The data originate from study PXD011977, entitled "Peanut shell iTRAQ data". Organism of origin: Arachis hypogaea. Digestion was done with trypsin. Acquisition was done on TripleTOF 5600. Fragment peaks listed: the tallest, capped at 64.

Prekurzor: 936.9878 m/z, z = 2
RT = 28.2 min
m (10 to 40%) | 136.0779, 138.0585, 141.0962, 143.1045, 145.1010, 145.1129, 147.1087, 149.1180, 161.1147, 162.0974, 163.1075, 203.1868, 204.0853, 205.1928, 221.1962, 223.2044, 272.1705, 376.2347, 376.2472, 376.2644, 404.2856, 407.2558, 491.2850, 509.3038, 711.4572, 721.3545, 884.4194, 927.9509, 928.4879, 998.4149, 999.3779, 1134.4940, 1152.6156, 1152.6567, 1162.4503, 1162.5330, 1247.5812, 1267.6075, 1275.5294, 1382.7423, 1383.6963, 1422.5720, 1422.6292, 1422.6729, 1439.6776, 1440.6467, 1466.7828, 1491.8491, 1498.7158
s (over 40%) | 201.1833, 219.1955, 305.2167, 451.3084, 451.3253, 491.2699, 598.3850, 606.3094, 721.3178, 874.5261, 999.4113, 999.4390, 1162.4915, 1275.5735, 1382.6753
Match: (itraq8)-ADDDYDYLFK(itraq8) - 0.99
PTMs: an iTRAQ 8-plex tag on the N-terminus and an iTRAQ 8-plex tag on K10
Elemental formula: C72[13C]14H125N17[15N]2O27
Calculated monoisotopic mass: 1871.9403 Da
Explained intensity: 37%
Precursor neutral mass: 1871.961 Da
Fragment assignments: y1 = 451.3253, y2 = 598.3850, y3 = 711.4572, y4 = 874.5261, y6 = 1152.6156, y8 = 1382.6753, b1 = 376.2472, b2 = 491.2699, b3 = 606.3094, b4 = 721.3178, b6 = 999.4113, b7 = 1162.4915, b8 = 1275.5735, b9 = 1422.6292, prec-H2O(2+) = 927.9509, imm(Y) = 136.0779